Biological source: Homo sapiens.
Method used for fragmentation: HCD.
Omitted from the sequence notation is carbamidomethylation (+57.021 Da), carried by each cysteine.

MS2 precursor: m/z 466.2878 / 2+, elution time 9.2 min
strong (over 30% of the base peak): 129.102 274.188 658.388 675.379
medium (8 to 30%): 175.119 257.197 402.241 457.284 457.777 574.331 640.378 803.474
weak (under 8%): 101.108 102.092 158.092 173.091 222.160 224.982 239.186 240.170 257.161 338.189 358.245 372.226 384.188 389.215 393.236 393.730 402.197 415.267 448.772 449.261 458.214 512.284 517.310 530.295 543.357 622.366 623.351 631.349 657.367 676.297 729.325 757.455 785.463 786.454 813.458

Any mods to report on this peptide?
Modifications to report: none.

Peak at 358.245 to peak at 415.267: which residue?
With a residue mass of 57.021, glycine (G) matches the gap of 57.022.

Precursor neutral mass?
930.561 Da, i.e. (m/z − 1.00728) × 2.

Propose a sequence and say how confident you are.
1. KKTGKDVR (0.99)

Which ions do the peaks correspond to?
175.119 -> y1 +R, 274.188 -> y2 +V, 389.215 -> y3 +D, 517.310 -> y4 +K, 574.331 -> y5 +G, 675.379 -> y6 +T, 338.189 -> y6²⁺, 803.474 -> y7 +K, 402.241 -> y7²⁺, 257.197 -> b2 +KK, 358.245 -> b3 +T, 415.267 -> b4 +G, 543.357 -> b5 +K, 658.388 -> b6 +D, 757.455 -> b7 +V, 158.092 -> y1-NH3, 257.161 -> y2-NH3, 657.367 -> y6-H2O, 785.463 -> y7-H2O, 786.454 -> y7-NH3, 393.236 -> y7-H2O²⁺, 393.730 -> y7-NH3²⁺, 239.186 -> b2-H2O, 240.170 -> b2-NH3, 640.378 -> b6-H2O, 101.108 -> a1, 457.284 -> parent-H2O²⁺, 457.777 -> parent-NH3²⁺, 402.197 -> TGKD internal

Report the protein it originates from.
Endoplasmic reticulum chaperone BiP (HSPA5, P11021), residues 272 to 279.